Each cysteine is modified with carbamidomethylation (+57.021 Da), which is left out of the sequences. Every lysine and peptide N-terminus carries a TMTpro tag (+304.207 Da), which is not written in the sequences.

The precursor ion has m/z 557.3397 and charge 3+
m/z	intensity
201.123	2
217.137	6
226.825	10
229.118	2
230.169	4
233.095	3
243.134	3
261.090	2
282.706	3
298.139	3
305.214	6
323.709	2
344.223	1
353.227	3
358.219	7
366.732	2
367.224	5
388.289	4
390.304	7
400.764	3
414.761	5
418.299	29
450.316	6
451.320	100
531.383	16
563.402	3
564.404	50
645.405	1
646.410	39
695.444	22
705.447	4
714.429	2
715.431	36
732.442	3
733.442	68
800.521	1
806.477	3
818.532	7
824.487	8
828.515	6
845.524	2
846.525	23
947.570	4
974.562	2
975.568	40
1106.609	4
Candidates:
  IIDSLEMLK (99%)
Modified residues: only the fixed ones; Error: -0.5 ppm; Intensity explained: 87%; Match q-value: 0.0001; Observed mass: 1668.997 Da
Identified fragments: y1 (451.32), b4 (733.44), y2 (564.40), b6 (975.57), b3 (646.41), b4-H2O (715.43), b1 (418.30), b5 (846.53), y3 (695.44), b2 (531.38), y4 (824.49), a1 (390.30), a5 (818.53), b5-H2O (828.52), tag ion (305.21), a4 (705.45), b7 (1106.61), a6 (947.57), y4-H2O (806.48), int LE (243.13), y2++ (282.71), int EM-CO (233.10), int EM (261.09), int SL (201.12), int ID (229.12)

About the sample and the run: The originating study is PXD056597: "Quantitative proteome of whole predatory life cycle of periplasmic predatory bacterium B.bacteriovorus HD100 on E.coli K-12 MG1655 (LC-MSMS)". The sample was obtained from Bdellovibrio bacteriovorus HD100. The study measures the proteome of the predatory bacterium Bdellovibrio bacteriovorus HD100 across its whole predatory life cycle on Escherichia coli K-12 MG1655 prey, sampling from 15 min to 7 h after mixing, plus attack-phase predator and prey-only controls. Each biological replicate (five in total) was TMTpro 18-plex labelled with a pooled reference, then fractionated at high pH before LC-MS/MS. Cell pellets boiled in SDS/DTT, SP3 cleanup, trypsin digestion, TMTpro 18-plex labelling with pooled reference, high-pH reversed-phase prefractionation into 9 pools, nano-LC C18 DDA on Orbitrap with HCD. Sample details: strain: HD100 and K-12 MG1655; material: cell pellet; genotype: wild type; medium: Ca/HEPES buffer. Proteolysis was carried out with trypsin. Run on Orbitrap Fusion Lumos.